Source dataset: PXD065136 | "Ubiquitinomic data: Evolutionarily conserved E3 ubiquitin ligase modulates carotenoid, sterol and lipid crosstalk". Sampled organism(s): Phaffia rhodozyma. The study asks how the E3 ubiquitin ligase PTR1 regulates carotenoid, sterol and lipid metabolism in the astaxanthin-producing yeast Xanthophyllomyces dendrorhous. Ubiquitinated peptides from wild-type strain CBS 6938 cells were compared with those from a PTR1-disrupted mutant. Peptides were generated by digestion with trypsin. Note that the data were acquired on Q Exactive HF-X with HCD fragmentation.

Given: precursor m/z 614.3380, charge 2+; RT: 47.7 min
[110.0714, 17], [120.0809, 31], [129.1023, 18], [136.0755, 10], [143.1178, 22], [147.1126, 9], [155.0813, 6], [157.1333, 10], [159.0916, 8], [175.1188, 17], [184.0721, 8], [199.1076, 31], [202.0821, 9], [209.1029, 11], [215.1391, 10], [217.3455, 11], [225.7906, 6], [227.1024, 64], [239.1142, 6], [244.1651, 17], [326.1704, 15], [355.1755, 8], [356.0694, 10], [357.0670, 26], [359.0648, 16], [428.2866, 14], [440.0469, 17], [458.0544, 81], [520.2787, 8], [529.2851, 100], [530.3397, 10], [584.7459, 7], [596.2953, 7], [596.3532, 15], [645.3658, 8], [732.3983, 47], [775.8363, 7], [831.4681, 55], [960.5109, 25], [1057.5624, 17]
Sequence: GLPEVSDK(+114.04)IR
Confidence: near certain, 99%
Modified residues: a diglycine remnant of ubiquitin on K8
Formula: C52H90N16O18
Precursor error: -0.4 ppm
Explained intensity: 40%
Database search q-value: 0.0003
Protein: cystathionine gamma-lyase (A0A0F7SW21)
Protein positions: 222-231
Organism: Phaffia rhodozyma
Order not fixed by the main ion series: G1-L2, K8-I9
What each peak is:
* 143.1178 = a_2
* 175.1188 = y_1
* 326.1704 = internal PEV
* 520.2787 = y_8-H2O++
* 529.2851 = y_8++
* 530.3397 = y_3
* 645.3658 = y_4
* 732.3983 = y_5
* 831.4681 = y_6
* 960.5109 = y_7
* 1057.5624 = y_8